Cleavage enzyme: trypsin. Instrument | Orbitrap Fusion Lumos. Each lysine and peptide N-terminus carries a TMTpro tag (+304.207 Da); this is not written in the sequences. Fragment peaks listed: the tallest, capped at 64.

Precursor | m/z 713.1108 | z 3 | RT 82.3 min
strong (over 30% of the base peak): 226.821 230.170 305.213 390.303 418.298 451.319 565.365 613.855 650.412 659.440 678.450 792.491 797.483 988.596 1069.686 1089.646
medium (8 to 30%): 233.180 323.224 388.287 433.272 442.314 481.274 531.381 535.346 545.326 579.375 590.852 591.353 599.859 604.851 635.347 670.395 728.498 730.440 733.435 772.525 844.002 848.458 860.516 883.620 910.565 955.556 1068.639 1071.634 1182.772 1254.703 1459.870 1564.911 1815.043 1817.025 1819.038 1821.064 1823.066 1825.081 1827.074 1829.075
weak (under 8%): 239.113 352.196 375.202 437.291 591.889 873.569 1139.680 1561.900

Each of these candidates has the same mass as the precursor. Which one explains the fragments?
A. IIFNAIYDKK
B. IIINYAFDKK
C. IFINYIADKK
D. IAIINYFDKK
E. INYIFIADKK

C. b and y ion matches: 13 for A, 9 for B, 19 for C, 8 for D and 14 for E.

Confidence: 99%
Ions assigned: b1 (418.298); y1 (451.319); b2 (565.365); b4 (792.491); cleaved tag (305.213); a1 (390.303); y4 (1069.686); b3 (678.450); b5 (955.556); y2++ (442.314); y9++ (860.516); b8 (1254.703); b6 (1068.639); y2 (883.620); y4++ (535.346); y5 (1182.772); y7 (1459.870); y7++ (730.440); b9++ (844.002); b7 (1139.680); int. FIN (375.202); y5++ (591.889)
Probably co-isolated: ILQITDTHLFAQK, 3+, precursor 712.76. Ions: b2 (531.381); y2 (579.375); y3 (650.412); b3 (659.440); b4 (772.525); y4 (797.483); b5 (873.569); y5 (910.565); b6 (988.596); b7 (1089.646)